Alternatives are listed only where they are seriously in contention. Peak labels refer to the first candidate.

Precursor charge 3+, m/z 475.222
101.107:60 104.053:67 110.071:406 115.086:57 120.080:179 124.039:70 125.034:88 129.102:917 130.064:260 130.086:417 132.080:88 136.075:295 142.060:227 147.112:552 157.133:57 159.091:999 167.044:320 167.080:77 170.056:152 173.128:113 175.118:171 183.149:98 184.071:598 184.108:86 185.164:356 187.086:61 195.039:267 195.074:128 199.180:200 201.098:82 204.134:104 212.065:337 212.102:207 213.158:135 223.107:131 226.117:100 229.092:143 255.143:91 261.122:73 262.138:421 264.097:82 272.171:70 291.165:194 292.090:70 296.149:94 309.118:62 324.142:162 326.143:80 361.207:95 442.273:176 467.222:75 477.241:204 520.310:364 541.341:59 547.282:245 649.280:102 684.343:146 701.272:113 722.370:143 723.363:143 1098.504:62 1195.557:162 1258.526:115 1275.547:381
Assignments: 101.107 = imm K; 110.071 = imm H; 129.102 = y1-H2O; 130.086 = y1-NH3; 147.112 = y1; 159.091 = imm W; 201.098 = a2; 212.065 = b2-NH3; 229.092 = b2; 262.138 = y2; 309.118 = b3-NH3; 326.143 = b3; 361.207 = y3; 547.282 = y4; 649.280 = PNNWH internal; 684.343 = y5; 1098.504 = y8; 1195.557 = y9
Candidates, best first: {"NNPNNWHWVDK": 0.99}
PTMs: none
Chemical formula: C64H86N20O18
Calculated monoisotopic mass: 1422.6429 Da
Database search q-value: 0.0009
Observed mass: 1422.644 Da
Specificity: one end was not made by the enzyme
Residues whose order the peaks leave open: N4-W6

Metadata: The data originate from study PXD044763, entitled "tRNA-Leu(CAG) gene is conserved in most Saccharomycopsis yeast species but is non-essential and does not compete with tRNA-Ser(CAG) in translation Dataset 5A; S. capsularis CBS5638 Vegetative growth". Sample organism: Saccharomycopsis capsularis. Experimental condition: strain: CBS5638; material: cells; time: 3 days (vegetative growth); medium: YPD agar. Protein digestion was performed with trypsin. Spectra from Q Exactive. Processing: isotope clusters collapsed and converted to charge 1; other peaks left as measured.